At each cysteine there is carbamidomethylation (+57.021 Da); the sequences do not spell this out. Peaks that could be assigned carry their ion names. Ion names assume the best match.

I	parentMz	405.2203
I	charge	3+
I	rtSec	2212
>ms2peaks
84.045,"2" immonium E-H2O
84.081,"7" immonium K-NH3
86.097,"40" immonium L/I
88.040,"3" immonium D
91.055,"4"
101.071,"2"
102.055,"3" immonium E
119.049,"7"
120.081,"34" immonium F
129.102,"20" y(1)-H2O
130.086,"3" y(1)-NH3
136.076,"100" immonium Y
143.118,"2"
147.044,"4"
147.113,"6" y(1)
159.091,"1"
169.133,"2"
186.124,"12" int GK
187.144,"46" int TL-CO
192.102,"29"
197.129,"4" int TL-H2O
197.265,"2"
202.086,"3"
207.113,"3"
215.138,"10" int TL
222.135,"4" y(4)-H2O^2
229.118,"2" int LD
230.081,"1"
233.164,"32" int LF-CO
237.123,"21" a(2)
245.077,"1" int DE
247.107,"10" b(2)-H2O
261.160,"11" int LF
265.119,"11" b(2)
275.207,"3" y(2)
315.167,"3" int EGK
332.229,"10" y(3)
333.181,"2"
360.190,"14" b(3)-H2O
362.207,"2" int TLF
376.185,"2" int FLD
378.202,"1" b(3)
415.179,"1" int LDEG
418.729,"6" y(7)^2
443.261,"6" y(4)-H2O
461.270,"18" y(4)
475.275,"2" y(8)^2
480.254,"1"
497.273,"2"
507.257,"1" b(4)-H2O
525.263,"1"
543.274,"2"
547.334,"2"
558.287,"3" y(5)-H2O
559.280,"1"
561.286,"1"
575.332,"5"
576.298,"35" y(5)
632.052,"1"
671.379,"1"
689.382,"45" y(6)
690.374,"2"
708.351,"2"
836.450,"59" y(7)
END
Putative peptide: YTLFLDEGKK
Probability correct: 99%
Modifications: none
Chemical formula: C57H88N12O17
Monoisotopic mass: 1212.6390 Da
Precursor error: +0.0 ppm
Share of listed intensity explained: 88%
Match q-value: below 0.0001
From protein: Multicopper oxidase (SMACR_03042, A0A8S8ZTW7)
Location: 340-349
Protein's organism: Sordaria macrospora
Order not shown by the fragments: Y1-T2

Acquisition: Source species: Sordaria macrospora. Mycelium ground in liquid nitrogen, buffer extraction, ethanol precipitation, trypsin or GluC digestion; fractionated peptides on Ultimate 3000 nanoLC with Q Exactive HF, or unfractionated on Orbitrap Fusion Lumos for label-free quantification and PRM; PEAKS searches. Proteolytic enzyme: trypsin.